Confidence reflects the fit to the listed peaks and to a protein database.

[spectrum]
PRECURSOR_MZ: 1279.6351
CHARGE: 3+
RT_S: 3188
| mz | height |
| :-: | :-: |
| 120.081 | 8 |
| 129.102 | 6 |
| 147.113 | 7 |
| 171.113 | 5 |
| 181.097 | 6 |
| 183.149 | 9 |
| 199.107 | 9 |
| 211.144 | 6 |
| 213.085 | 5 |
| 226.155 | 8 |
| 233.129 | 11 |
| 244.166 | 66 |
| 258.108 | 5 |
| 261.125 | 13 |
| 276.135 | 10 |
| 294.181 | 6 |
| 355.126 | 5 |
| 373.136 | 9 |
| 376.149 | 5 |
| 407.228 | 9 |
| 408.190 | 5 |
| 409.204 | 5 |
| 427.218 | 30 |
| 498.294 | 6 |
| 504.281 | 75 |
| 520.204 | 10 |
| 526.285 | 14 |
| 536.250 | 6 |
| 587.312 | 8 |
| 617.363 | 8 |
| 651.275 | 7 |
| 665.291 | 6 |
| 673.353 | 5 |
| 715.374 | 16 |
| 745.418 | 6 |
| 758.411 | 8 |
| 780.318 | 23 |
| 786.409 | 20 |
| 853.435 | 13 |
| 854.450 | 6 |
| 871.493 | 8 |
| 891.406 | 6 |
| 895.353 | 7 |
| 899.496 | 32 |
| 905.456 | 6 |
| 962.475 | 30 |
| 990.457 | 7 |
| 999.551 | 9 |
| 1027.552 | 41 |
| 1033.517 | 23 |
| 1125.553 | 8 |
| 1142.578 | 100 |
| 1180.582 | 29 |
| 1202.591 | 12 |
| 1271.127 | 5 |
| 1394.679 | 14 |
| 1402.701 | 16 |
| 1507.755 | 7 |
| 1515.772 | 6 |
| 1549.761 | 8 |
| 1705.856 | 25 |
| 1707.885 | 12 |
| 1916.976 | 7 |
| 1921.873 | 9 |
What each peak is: {"y1+": 147.113, "y2+": 244.166, "y3+": 407.228, "y4+": 504.281, "y5+": 617.363, "y6+": 745.418, "y7+": 905.456, "y8+": 962.475, "y9+": 1033.517, "y10+": 1180.582, "y12+": 1394.679, "y13+": 1507.755, "y15+": 1705.856, "y15++": 853.435, "b5+": 587.312, "b6+": 715.374, "b7+": 786.409, "b8+": 899.496, "b9+": 1027.552, "b10+": 1142.578, "b12+": 1402.701, "b13+": 1549.761, "b16+": 1921.873, "y1-H2O+": 129.102, "y2-H2O+": 226.155, "b10-NH3+": 1125.553, "a7+": 758.411, "a8+": 871.493, "a9+": 999.551, "internal-PT-CO": 171.113, "internal-PT-H2O": 181.097, "internal-PL-CO": 183.149, "internal-PT": 199.107, "internal-PL": 211.144, "internal-DP": 213.085, "internal-PY-CO": 233.129, "internal-EQ": 258.108, "internal-PY": 261.125, "internal-FQ": 276.135, "internal-QED-H2O": 355.126, "internal-QED": 373.136, "internal-DPY": 376.149, "internal-PYF": 408.190, "internal-PTLD": 427.218, "internal-FQED": 520.204, "internal-PTLDV": 526.285, "internal-PYFQ": 536.250, "internal-PYFQE": 665.291, "internal-PTLDVF": 673.353, "internal-PYFQED": 780.318, "imm(F)": 120.081}
Top hit: RITSEQALQDPYFQEDPLPTLDVFAGC[+57.0215]QIPYPK, secure, 99%
Precursor error: +1.8 ppm | Backbone bonds with an ion: 22 of 32 | Order not fixed by the main ion series: R1-E5, P11-Y12, Q14-D16, P17-L18, P19-T20, D22-V23

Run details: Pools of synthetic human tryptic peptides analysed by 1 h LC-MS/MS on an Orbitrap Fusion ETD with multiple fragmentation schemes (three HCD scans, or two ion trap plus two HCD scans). Recorded for this sample: run type: standard. Fragmentation type: HCD. No biological sample was used; the peptides were synthesised.